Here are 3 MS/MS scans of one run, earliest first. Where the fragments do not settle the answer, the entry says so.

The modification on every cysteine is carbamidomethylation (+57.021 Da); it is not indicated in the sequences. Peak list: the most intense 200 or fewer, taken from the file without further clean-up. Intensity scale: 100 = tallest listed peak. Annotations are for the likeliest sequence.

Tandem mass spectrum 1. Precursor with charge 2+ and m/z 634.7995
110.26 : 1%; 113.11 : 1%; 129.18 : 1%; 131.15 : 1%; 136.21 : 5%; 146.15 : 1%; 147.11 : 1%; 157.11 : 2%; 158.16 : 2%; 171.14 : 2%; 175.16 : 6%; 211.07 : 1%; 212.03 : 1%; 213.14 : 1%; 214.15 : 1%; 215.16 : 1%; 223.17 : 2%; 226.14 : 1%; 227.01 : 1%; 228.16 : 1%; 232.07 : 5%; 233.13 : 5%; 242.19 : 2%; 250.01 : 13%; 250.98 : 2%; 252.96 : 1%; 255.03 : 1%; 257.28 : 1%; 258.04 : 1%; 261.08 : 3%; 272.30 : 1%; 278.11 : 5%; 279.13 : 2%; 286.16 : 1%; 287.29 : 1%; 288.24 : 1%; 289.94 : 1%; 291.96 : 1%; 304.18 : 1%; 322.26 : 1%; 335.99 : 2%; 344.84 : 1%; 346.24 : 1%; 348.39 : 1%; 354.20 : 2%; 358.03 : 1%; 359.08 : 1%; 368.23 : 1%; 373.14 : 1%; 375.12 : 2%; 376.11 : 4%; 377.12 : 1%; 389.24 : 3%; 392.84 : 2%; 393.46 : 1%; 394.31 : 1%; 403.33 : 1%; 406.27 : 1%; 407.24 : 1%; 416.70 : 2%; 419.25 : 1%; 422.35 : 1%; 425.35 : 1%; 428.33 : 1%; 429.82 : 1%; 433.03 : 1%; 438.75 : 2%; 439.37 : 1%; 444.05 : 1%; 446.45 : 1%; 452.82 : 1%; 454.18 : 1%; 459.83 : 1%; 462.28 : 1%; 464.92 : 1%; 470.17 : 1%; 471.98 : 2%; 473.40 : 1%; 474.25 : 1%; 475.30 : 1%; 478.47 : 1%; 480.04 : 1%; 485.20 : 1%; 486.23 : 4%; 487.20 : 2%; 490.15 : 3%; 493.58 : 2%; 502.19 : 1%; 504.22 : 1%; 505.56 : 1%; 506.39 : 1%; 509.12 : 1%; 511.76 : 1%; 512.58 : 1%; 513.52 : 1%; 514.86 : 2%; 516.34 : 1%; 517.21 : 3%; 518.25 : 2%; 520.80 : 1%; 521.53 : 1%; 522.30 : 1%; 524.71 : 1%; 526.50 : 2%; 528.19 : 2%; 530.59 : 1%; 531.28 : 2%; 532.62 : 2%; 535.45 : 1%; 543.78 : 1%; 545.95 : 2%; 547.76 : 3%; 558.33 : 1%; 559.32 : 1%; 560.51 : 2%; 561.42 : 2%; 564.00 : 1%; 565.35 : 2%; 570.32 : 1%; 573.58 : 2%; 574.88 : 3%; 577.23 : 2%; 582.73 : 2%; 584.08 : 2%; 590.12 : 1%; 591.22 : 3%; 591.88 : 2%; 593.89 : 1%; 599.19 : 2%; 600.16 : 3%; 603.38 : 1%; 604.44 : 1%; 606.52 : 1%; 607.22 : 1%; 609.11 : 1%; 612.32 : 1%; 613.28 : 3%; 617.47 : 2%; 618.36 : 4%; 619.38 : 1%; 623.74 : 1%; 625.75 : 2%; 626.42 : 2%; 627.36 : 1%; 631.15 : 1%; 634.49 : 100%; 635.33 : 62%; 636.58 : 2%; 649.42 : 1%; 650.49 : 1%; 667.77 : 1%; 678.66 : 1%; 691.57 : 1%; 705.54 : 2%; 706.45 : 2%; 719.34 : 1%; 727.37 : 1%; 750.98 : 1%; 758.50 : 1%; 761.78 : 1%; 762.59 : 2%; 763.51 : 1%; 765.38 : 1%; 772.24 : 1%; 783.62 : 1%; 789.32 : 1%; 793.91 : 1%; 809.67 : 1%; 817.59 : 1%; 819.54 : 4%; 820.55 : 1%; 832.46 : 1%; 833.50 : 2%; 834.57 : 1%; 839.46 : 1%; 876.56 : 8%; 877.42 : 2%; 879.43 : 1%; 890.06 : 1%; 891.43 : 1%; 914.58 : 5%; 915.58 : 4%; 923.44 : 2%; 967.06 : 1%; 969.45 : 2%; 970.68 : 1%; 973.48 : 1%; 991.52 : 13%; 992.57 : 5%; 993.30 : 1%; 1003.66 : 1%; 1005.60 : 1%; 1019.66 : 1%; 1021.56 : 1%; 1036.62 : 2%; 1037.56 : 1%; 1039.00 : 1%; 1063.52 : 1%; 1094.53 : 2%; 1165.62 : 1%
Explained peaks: 136.21 imm(Y), 157.11 y1-H2O, 158.16 y1-NH3, 175.16 y1, 250.01 a2, 261.08 b2-NH3, 278.11 b2, 288.24 y2, 375.12 b3-H2O, 376.11 b3-NH3, 377.12 b3-NH3 iso1, 389.24 y3, 490.15 b5-NH3, 618.36 y6, 619.38 y6 iso1, 625.75 precursor-H2O²⁺, 705.54 y7, 762.59 y8, 763.51 y8 iso1, 819.54 y9, 820.55 y9 iso1, 876.56 y10, 877.42 y10 iso1, 973.48 y11-H2O, 991.52 y11, 992.57 y11 iso1, 1094.53 b12
Proposed sequence: NYDGGGSGATTIR
Estimated confidence: 99%
Backbone bonds with an ion: 9 of 12

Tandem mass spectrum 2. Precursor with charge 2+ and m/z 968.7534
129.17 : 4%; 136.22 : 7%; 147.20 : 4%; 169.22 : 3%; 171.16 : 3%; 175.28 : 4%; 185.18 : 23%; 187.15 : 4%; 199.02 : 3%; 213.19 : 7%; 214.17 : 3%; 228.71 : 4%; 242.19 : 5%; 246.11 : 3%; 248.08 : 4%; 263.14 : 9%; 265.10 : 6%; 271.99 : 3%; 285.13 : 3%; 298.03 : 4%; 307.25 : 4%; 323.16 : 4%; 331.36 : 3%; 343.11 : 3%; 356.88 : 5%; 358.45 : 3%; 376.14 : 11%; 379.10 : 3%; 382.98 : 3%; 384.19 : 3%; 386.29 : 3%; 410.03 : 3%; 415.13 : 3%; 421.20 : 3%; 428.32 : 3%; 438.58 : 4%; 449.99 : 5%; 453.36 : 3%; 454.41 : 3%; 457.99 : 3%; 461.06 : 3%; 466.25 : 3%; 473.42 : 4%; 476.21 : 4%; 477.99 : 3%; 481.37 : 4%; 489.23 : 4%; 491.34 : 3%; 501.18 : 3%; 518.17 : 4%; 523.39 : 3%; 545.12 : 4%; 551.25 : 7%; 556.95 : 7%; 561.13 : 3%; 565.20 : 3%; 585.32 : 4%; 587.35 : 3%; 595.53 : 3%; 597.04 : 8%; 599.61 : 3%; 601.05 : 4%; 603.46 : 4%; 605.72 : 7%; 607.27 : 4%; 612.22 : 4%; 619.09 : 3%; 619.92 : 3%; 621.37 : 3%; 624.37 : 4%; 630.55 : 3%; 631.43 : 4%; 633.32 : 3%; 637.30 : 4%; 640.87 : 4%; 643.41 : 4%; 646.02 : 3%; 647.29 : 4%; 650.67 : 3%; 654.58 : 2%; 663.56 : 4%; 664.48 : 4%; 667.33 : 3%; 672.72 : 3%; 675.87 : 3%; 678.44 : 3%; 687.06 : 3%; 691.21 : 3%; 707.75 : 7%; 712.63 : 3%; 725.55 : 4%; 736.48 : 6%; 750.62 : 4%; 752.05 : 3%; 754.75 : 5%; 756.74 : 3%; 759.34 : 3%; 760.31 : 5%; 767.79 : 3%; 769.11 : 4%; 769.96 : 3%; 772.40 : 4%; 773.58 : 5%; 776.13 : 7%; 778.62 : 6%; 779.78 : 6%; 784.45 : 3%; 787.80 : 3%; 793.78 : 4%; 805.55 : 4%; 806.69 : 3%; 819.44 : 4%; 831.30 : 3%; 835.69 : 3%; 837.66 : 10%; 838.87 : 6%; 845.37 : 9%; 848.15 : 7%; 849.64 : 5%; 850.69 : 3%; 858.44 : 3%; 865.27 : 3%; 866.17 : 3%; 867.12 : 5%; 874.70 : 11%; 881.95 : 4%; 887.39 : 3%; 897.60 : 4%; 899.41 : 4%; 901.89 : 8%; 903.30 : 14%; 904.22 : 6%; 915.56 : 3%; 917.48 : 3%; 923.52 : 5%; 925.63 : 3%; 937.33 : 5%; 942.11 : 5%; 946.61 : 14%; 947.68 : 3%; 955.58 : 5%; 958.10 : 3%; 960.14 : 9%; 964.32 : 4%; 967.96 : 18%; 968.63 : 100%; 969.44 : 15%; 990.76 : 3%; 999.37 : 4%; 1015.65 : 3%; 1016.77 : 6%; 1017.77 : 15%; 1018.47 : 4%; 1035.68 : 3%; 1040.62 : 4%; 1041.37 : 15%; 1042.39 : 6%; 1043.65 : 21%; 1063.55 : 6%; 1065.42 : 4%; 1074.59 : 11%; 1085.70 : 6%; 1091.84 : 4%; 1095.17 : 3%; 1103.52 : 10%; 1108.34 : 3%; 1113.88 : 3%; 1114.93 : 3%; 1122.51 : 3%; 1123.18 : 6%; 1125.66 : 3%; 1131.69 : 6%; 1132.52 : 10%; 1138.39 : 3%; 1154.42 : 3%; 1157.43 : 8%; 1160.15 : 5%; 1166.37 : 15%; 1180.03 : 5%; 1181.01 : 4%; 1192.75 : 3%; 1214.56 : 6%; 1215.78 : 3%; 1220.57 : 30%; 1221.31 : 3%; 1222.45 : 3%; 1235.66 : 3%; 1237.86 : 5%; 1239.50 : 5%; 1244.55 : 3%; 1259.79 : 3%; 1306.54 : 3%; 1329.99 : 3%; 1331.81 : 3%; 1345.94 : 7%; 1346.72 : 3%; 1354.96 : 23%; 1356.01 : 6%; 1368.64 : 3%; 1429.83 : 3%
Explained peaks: -
Proposed sequence: no reliable match

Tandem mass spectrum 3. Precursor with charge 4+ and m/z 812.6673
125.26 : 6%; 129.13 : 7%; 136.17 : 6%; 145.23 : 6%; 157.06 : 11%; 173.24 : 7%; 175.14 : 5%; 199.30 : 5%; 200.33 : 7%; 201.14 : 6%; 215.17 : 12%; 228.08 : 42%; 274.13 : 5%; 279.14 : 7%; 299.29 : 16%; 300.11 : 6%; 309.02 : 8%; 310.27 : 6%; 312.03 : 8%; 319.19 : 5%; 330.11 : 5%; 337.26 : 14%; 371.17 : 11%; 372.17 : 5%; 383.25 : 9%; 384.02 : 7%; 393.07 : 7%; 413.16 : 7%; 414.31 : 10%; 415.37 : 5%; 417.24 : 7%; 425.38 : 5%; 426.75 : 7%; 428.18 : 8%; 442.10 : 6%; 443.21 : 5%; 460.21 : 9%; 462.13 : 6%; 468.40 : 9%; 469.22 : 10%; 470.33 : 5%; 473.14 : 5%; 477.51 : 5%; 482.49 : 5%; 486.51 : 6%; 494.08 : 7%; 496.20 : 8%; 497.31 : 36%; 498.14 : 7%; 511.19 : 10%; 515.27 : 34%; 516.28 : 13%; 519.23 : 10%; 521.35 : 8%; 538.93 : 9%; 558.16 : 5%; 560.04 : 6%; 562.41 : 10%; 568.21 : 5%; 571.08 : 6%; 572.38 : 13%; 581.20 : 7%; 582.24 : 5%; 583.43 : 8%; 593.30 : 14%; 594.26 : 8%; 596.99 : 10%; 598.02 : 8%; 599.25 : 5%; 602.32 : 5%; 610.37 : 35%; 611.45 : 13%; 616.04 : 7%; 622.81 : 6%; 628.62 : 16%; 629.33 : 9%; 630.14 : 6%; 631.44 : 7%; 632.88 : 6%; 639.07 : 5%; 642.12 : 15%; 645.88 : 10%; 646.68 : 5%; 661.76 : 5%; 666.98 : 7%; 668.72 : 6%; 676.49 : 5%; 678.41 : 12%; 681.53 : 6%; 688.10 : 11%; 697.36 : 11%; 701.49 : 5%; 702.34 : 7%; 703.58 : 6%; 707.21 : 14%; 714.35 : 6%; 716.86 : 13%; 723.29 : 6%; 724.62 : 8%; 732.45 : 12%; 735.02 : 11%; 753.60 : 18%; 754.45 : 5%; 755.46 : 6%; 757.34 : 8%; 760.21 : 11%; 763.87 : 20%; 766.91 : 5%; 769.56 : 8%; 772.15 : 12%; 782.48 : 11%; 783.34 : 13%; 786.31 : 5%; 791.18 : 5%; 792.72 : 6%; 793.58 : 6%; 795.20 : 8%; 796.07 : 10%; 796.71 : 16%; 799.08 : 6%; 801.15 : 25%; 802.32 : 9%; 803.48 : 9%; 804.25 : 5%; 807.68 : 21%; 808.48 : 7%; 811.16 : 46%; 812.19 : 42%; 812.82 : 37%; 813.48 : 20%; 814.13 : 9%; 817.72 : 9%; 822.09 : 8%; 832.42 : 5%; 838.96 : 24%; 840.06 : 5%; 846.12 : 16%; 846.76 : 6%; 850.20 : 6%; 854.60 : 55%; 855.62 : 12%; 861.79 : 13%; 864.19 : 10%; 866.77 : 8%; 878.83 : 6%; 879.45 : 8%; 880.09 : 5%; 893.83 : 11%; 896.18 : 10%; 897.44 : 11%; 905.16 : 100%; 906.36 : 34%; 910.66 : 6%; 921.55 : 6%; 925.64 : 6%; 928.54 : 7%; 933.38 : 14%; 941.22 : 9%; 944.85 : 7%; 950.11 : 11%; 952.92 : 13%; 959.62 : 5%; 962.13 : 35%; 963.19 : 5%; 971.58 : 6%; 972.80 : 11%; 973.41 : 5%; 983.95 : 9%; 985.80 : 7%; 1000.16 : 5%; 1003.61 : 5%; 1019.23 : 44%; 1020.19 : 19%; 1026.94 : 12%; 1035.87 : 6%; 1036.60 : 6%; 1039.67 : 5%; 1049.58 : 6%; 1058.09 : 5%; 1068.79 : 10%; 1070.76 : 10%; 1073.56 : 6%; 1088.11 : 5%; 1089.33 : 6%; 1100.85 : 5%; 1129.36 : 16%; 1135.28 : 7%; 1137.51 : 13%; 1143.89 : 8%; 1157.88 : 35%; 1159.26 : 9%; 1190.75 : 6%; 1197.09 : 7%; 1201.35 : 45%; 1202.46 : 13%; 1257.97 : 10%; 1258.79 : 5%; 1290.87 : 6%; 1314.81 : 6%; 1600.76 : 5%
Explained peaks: -
Proposed sequence: no confident match

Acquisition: The sample is from Methylorubrum extorquens PA1. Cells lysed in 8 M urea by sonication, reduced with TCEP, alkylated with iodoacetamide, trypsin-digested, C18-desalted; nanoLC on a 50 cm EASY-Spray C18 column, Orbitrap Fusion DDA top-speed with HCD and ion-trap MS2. Sample conditions: strain: PA1; material: bacterial cells. Cleaved with trypsin. Instrument used: Orbitrap Fusion. Fragmentation used: HCD. Low-resolution MS/MS; allow 0.5 m/z on fragment masses.